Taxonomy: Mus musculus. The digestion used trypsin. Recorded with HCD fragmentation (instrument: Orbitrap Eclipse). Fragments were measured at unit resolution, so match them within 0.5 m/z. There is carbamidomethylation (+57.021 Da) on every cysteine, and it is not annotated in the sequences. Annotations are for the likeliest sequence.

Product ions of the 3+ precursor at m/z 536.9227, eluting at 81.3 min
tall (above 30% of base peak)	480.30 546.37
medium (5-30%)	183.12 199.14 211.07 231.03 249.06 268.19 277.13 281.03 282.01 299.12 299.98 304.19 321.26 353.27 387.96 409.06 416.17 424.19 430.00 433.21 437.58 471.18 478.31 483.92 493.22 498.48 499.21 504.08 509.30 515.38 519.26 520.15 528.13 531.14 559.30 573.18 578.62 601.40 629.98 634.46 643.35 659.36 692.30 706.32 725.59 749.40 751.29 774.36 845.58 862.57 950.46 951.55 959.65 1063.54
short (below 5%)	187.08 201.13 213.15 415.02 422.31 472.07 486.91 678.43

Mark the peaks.
ion	m/z
y2 +ER	304.19
y3 +E	433.21
y4 +L	546.37
y5 +L	659.36
y6 +D	774.36
y6^2	387.96
b4	559.30
b5 +F	706.32
b7 +ED	950.46
b8 +L	1063.54
y3-17	416.17
b7 M+1	951.55

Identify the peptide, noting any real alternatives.
- KWDEFEDLLEER, very high

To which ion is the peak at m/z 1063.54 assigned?
m/z 1063.54 is labelled b8, which refers to the first 8 residues (KWDEFEDL), charge 1+.

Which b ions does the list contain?
b4, b5, b7 and b8.